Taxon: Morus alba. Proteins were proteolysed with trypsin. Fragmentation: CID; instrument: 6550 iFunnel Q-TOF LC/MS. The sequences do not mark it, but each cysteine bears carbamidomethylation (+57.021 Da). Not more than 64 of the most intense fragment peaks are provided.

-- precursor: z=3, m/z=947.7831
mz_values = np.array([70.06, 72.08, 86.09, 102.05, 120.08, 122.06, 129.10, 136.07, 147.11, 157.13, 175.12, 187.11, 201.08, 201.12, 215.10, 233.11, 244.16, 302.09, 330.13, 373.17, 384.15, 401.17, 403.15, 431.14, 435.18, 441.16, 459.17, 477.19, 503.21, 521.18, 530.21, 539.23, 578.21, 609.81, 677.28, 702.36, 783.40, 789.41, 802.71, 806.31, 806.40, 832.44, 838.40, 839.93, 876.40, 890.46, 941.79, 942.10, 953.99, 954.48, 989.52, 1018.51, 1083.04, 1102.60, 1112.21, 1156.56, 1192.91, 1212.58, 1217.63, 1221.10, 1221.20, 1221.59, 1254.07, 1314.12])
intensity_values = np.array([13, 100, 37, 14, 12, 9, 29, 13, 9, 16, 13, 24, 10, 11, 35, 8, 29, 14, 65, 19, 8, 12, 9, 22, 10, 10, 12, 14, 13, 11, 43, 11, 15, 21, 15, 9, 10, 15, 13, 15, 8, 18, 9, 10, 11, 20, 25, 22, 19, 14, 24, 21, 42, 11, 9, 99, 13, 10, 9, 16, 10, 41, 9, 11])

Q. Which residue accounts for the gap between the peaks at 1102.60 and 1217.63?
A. For a gap of 115.03, the match is aspartate (D), with residue mass 115.03.

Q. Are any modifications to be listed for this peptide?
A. Modifications to report: none.

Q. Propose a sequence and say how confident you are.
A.
* VDDAEFEENEVYAIDIVTSTGDGKPK, 99%

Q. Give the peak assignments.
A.
mz,ion
70.06,imm(P)
72.08,imm(V)
86.09,imm(L/I)
102.05,imm(E)
120.08,imm(F)
129.10,y1-H2O
136.07,imm(Y)
187.11,a2
201.08,int AE
215.10,b2
244.16,y2
302.09,int DDA
330.13,b3
373.17,a4
401.17,b4
530.21,b5
677.28,b6
702.36,y7
789.41,y8
806.31,b7
832.44,y16 2+
890.46,y9
941.79,p-H2O 3+
942.10,p-NH3 3+
953.99,y18 2+
989.52,y10
1018.51,y19 2+
1083.04,y20 2+
1102.60,y11
1156.56,y21 2+
1212.58,y22-NH3 2+
1217.63,y12
1221.10,y22 2+
1314.12,y24 2+

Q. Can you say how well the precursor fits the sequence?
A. The m/z should be 947.7819 in theory, so the error is +1.2 ppm.

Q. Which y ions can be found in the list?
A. y2, y7, y8, y9, y10, y11, y12, y16, y18, y19, y20, y21, y22 and y24.